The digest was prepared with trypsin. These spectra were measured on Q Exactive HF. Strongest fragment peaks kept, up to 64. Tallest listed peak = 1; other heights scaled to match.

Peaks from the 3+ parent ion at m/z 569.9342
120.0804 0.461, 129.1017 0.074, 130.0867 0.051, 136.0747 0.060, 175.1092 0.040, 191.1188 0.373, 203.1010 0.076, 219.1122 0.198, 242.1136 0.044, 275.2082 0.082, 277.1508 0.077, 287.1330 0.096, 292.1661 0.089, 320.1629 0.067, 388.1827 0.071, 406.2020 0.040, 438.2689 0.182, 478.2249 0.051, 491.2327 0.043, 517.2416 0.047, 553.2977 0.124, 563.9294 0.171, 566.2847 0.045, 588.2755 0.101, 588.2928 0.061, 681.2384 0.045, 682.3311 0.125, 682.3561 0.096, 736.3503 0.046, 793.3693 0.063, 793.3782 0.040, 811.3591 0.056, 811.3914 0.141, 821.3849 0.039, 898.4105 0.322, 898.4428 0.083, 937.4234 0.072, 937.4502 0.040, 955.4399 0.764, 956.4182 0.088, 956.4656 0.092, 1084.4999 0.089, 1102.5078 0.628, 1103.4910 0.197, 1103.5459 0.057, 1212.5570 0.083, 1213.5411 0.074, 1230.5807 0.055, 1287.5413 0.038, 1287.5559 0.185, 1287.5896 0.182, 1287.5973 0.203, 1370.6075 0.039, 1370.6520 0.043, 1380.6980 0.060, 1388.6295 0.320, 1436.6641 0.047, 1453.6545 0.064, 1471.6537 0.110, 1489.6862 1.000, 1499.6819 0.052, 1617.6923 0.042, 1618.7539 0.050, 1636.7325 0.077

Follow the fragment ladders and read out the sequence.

Precursor neutral mass is 1706.781 Da (m/z 569.9342, charge state 3+).

y series | from C-terminus | start H2O + H+ (19.018):
y2 275.2082: +256.1904 = a gap consistent with K + K
y3 438.2689: +163.0607 = Y
y4 553.2977: +115.0288 = D
y5 682.3311: +129.0334 = E
y6 811.3914: +129.0603 = E
y7 898.4105: +87.0191 = S
y8 955.4399: +57.0294 = G
y9 1102.5078: +147.0679 = F
y10 1230.5807: +128.0729 = Q
y11 1287.5896: +57.0089 = G
y12 1388.6295: +101.0399 = T
y13 1489.6862: +101.0567 = T
Last y ion to MH+: 218.10 = a mass that would fit A + F

The b-ion series, read from the N-terminus, with a start of 1.007 (one proton):
b2 219.1122: +218.1049 = a mass that would fit A + F
b3 320.1629: +101.0507 = T
b5 478.2249: +158.0620 = a mass that would fit A + S, or G + T

Putting the steps together: [218.1049 Da]TTGQFGSEEDY[256.1904 Da]. This is not a full sequence.

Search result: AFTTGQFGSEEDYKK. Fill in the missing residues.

AF weighs 218.106, for the gap of 218.1049.
KK weighs 256.190, for the gap of 256.1904.
The whole peptide comes to 1706.779 Da, against 1706.781 measured.

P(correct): 99%
Peak labels:
275.2082: y2
438.2689: y3
553.2977: y4
277.1508: y4 2+
682.3311: y5
811.3914: y6
406.2020: y6 2+
898.4105: y7
955.4399: y8
1102.5078: y9
1230.5807: y10
1287.5896: y11
1388.6295: y12
1489.6862: y13
1636.7325: y14
219.1122: b2
320.1629: b3
478.2249: b5
129.1017: y1-H2O
130.0867: y1-NH3
793.3693: y6-H2O
937.4234: y8-H2O
1084.4999: y9-H2O
1212.5570: y10-H2O
1213.5411: y10-NH3
1370.6075: y12-H2O
1471.6537: y13-H2O
736.3503: y13-H2O 2+
1618.7539: y14-H2O
588.2755: b6-H2O
191.1188: a2
292.1661: a3
563.9294: precursor-H2O 3+
175.1092: int. TT-CO
203.1010: int. TT
287.1330: int. TGQ
388.1827: int. TTGQ
120.0804: immonium F
136.0747: immonium Y